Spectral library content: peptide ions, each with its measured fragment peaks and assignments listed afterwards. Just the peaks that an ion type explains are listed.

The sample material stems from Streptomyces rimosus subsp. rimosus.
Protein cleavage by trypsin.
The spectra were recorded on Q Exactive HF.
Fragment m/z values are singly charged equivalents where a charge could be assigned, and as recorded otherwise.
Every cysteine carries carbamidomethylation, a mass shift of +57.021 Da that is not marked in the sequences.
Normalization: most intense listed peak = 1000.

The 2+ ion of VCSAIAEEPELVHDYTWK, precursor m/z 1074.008
159.09 ... 34 [imm(W)]
185.13 ... 36 [AI internal]
201.09 ... 35 [AE internal]
232.11 ... 38 [a2]
248.07 ... 32 [CS internal]
260.11 ... 208 [b2]
272.16 ... 53 [SAI internal]
301.10 ... 73 [CSA-H2O internal]
319.11 ... 183 [CSA internal]
329.13 ... 140 [b3-H2O]
333.19 ... 59 [y2]
343.20 ... 31 [SAIA internal]
347.14 ... 136 [b3]
390.18 ... 30 [a4]
400.17 ... 307 [b4-H2O]
418.18 ... 253 [b4]
432.19 ... 161 [CSAI internal]
434.24 ... 39 [y3]
531.26 ... 86 [b5]
597.30 ... 86 [y4]
602.30 ... 57 [b6]
691.34 ... 73 [PELVHD internal]
712.33 ... 136 [y5]
731.34 ... 38 [b7]
849.39 ... 362 [y6]
860.39 ... 38 [b8]
948.45 ... 145 [y7]
1061.55 ... 113 [y8]
1065.50 ... 34 [parent-NH3 2+]
1269.62 ... 86 [y10-H2O]
1287.64 ... 1000 [y10]
1398.67 ... 135 [y11-H2O]
1416.68 ... 217 [y11]
1527.72 ... 79 [y12-H2O]
1545.73 ... 336 [y12]
1598.75 ... 33 [y13-H2O]
1616.76 ... 756 [y13]
1729.85 ... 181 [y14]
1800.88 ... 36 [y15]
1887.90 ... 36 [y16]
Certainty: 0.99

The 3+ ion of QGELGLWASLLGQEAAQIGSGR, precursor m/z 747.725
159.09 ... 153 [imm(W)]
169.06 ... 53 [b2-NH3]
171.11 ... 51 [LG internal]
175.12 ... 121 [y1]
186.09 ... 156 [b2]
199.18 ... 56 [LL-CO internal]
200.10 ... 56 [AQ internal]
201.12 ... 59 [SL internal]
227.18 ... 57 [LL internal]
232.14 ... 59 [y2]
258.11 ... 49 [QE internal]
298.10 ... 78 [b3-NH3]
299.17 ... 65 [LGQ internal]
300.16 ... 82 [GEL internal]
315.13 ... 156 [b3]
319.17 ... 122 [y3]
376.19 ... 616 [y4]
411.19 ... 61 [b4-NH3]
428.22 ... 111 [b4]
468.21 ... 211 [b5-NH3]
485.24 ... 53 [b5]
489.28 ... 370 [y5]
570.33 ... 72 [a6]
580.31 ... 60 [b6-H2O]
581.30 ... 146 [b6-NH3]
598.32 ... 236 [b6]
600.31 ... 72 [y6-NH3]
617.34 ... 297 [y6]
688.38 ... 530 [y7]
759.41 ... 742 [y8]
767.38 ... 119 [b7-NH3]
784.40 ... 173 [b7]
837.42 ... 52 [b8-H2O]
838.42 ... 86 [b8-NH3]
855.44 ... 139 [b8]
870.44 ... 83 [y9-H2O]
888.45 ... 480 [y9]
924.46 ... 425 [b9-H2O]
942.47 ... 140 [b9]
998.51 ... 78 [y10-H2O]
1016.51 ... 222 [y10]
1037.54 ... 307 [b10-H2O]
1055.55 ... 100 [b10]
1056.52 ... 232 [y11-NH3]
1073.54 ... 1000 [y11]
1150.63 ... 57 [b11-H2O]
1168.64 ... 56 [b11]
1186.62 ... 286 [y12]
1482.77 ... 83 [b14]
Certainty: 0.99

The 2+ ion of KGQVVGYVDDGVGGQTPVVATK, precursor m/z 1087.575
248.16 ... 350 [y2]
319.20 ... 491 [y3]
413.25 ... 411 [b4]
418.27 ... 513 [y4]
484.32 ... 287 [a5]
512.32 ... 703 [b5]
614.39 ... 1000 [y6]
732.40 ... 535 [b7]
831.48 ... 286 [b8]
946.50 ... 265 [b9]
957.54 ... 322 [y10]
1061.52 ... 531 [b10]
1113.63 ... 483 [y12]
1217.62 ... 444 [b12]
1343.68 ... 559 [y14]
1442.75 ... 445 [y15]
1560.77 ... 397 [b16]
1662.84 ... 893 [y17]
1761.90 ... 427 [y18]
Certainty: 0.99

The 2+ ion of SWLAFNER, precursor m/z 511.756
84.05 ... 74 [imm(E-H2O)]
86.10 ... 1000 [imm(L/I)]
102.06 ... 69 [imm(E)]
112.09 ... 59 [imm(R-NH3)]
120.08 ... 441 [imm(F)]
159.09 ... 87 [imm(W)]
175.12 ... 292 [y1]
246.12 ... 261 [a2]
274.12 ... 270 [b2]
440.23 ... 90 [b4-H2O]
565.27 ... 78 [y4]
636.31 ... 245 [y5]
749.39 ... 317 [y6]
Certainty: 0.98

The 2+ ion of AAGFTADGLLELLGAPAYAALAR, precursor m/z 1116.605
175.12 ... 92 [y1]
200.10 ... 33 [b3]
246.16 ... 31 [y2]
306.14 ... 34 [GFT internal]
359.24 ... 25 [y3]
377.18 ... 22 [AGFT internal]
403.20 ... 28 [APAY internal]
413.24 ... 28 [GLLE internal]
430.21 ... 41 [b5-H2O]
430.28 ... 28 [y4]
448.22 ... 48 [b5]
501.25 ... 32 [b6-H2O]
501.32 ... 33 [y5]
616.28 ... 34 [b7-H2O]
634.28 ... 26 [b7]
664.38 ... 28 [y6]
673.29 ... 50 [b8-H2O]
691.31 ... 29 [b8]
776.40 ... 43 [a9]
786.38 ... 96 [b9-H2O]
804.39 ... 77 [b9]
815.44 ... 40 [y8-NH3]
832.47 ... 585 [y8]
899.46 ... 45 [b10-H2O]
903.51 ... 212 [y9]
917.48 ... 43 [b10]
943.50 ... 24 [y10-NH3]
960.53 ... 1000 [y10]
1028.51 ... 52 [b11-H2O]
1046.52 ... 60 [b11]
1073.61 ... 538 [y11]
1141.59 ... 23 [b12-H2O]
1186.69 ... 589 [y12]
1297.73 ... 49 [y13-H2O]
1315.74 ... 550 [y13]
1428.83 ... 527 [y14]
1541.91 ... 73 [y15]
1598.93 ... 238 [y16]
1713.96 ... 191 [y17]
1785.00 ... 113 [y18]
1886.05 ... 27 [y19]
Certainty: 0.99

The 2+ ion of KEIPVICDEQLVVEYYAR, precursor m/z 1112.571
169.13 ... 45 [PV-CO internal]
175.12 ... 35 [y1]
197.13 ... 84 [PV internal]
240.13 ... 96 [b2-H2O]
258.15 ... 59 [b2]
293.11 ... 22 [EY internal]
310.21 ... 60 [IPV internal]
353.22 ... 92 [b3-H2O]
354.20 ... 25 [b3-NH3]
371.23 ... 210 [b3]
409.22 ... 24 [y3]
567.35 ... 66 [b5]
572.28 ... 79 [y4]
585.27 ... 31 [PVICD internal]
680.44 ... 59 [b6]
701.32 ... 70 [y5]
800.40 ... 102 [y6]
899.46 ... 82 [y7]
1012.55 ... 57 [y8]
1140.61 ... 53 [y9]
1269.65 ... 124 [y10]
1384.67 ... 107 [y11]
1526.69 ... 47 [y12-H2O]
1544.71 ... 364 [y12]
1657.79 ... 272 [y13]
1756.86 ... 74 [y14]
1853.91 ... 1000 [y15]
1967.00 ... 64 [y16]
2224.13 ... 591 [parent]
Certainty: 0.99